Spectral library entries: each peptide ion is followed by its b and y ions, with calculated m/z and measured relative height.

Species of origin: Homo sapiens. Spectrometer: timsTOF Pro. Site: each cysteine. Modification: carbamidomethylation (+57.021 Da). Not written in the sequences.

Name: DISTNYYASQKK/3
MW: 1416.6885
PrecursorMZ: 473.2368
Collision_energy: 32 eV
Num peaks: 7
275.208 442 y2
362.703 912 y6++
490.298 436 y4
561.336 999 y5
724.399 362 y6
887.462 181 y7
1001.505 422 y8

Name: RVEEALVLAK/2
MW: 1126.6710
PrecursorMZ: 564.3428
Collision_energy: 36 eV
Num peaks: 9
331.234 225 y3
385.219 320 b3
514.262 501 b4
585.299 403 b5
698.383 999 b6
743.466 411 y7
797.452 643 b7
910.536 454 b8
981.573 79 b9

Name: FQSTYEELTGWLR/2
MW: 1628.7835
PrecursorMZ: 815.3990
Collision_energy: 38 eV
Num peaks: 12
276.134 719 b2
288.203 999 y2
363.166 868 b3
531.304 961 y4
627.277 541 b5
632.352 794 y5
745.436 663 y6
874.478 598 y7
1003.521 728 y8
1166.584 598 y9
1267.632 934 y10
1354.664 355 y11

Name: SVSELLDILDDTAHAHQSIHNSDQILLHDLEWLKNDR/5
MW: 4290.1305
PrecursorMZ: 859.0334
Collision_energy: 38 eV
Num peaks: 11
274.140 680 b3
403.182 340 b4
516.266 581 b5
629.350 234 b6
663.333 999 y10++
719.875 142 y11++
896.989 255 y14++
960.490 397 y7
1055.040 376 y17++
1123.569 659 y18++
1188.601 149 y9

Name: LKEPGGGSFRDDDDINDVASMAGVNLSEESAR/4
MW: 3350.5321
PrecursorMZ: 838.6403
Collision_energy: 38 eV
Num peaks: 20
242.186 374 b2
591.273 618 y5
678.305 946 y6
760.872 999 y15++
791.389 183 y7
801.873 343 b15++
905.432 656 y8
916.408 359 b17++
965.943 747 b18++
1001.461 671 b19++
1004.501 488 y9
1044.977 854 b20++
1061.522 420 y10
1104.490 305 y21++
1132.559 488 y11
1174.527 747 b23++
1224.061 679 b24++
1263.600 488 y12
1350.632 640 y13
1421.669 381 y14

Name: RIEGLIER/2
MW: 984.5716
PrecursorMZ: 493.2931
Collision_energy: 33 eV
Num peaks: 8
456.257 380 b4
530.330 589 y4
569.341 573 b5
587.351 573 y5
682.425 999 b6
716.394 511 y6
811.467 674 b7
829.478 519 y7

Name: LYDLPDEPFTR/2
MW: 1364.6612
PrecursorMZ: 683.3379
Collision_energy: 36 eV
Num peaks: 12
276.167 298 y2
277.155 380 b2
392.182 999 b3
505.266 341 b4
520.288 333 y4
602.318 314 b5
649.330 426 y5
764.357 352 y6
861.410 403 y7
974.494 426 y8
1089.521 228 y9
1090.509 116 b9

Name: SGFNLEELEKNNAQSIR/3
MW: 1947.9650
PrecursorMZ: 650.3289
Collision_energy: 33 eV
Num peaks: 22
292.129 727 b3
375.235 476 y3
406.172 469 b4
465.759 679 y8++
503.294 578 y4
519.256 510 b5
530.281 544 y9++
574.331 707 y5
586.823 584 y10++
648.299 326 b6
651.344 584 y11++
688.374 781 y6
715.865 816 y12++
772.407 911 y13++
777.341 421 b7
802.417 720 y7
829.429 686 y14++
902.963 999 y15++
930.512 530 y8
931.474 387 y16++
1059.554 462 y9
1172.638 401 y10

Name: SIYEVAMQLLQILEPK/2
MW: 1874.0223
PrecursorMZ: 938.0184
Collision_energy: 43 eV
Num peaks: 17
364.187 389 b3
373.208 322 y3
486.292 299 y4
493.229 999 b4
592.298 429 b5
599.376 169 y5
663.335 256 b6
727.435 503 y6
794.375 153 b7
840.519 311 y7
922.434 252 b8
953.603 303 y8
1035.518 240 b9
1081.662 185 y9
1148.602 87 b10
1212.702 75 y10
1283.739 205 y11